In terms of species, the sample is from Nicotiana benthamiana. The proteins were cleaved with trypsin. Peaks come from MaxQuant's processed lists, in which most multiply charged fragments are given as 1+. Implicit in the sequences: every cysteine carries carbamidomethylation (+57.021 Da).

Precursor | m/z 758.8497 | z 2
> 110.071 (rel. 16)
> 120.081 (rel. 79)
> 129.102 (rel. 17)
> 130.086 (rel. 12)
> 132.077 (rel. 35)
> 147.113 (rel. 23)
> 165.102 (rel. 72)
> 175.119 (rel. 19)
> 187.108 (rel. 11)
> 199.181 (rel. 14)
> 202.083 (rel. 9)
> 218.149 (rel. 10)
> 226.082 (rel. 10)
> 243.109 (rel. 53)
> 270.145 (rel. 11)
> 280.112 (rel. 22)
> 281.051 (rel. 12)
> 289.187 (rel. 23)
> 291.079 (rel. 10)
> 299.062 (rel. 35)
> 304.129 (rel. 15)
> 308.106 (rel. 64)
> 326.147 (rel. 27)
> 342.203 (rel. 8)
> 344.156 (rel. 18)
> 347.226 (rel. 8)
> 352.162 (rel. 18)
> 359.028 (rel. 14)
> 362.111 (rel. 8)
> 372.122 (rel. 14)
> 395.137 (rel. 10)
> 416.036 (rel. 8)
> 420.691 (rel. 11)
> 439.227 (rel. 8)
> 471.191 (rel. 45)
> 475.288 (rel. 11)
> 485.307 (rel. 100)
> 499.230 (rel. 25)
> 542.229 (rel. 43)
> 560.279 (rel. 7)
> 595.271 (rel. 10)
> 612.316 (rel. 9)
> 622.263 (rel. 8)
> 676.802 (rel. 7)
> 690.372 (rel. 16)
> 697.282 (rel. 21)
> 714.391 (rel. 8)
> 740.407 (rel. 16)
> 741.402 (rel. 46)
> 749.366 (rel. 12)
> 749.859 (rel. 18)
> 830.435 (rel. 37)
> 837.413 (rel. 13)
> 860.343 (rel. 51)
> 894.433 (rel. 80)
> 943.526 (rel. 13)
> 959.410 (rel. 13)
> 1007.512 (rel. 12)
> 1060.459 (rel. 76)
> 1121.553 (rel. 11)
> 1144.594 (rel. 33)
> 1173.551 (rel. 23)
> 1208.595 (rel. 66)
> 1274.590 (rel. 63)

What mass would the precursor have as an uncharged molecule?
Evaluating 2 × (m/z − 1.00728) gives 1515.685 Da.

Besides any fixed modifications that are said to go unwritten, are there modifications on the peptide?
No, none to report.

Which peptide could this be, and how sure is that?
NQTITVYSSCTDK, probability 99%

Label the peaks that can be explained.
y1-H2O+: 129.102
y1-NH3+: 130.086
y1+: 147.113
b2-NH3+: 226.082
b2+: 243.109
b3-H2O+: 326.147
b3+: 344.156
b4-H2O+: 439.227
y6+: 697.282
y7+: 860.343
y8+: 959.410
y9+: 1060.459
y10+: 1173.551
y11+: 1274.590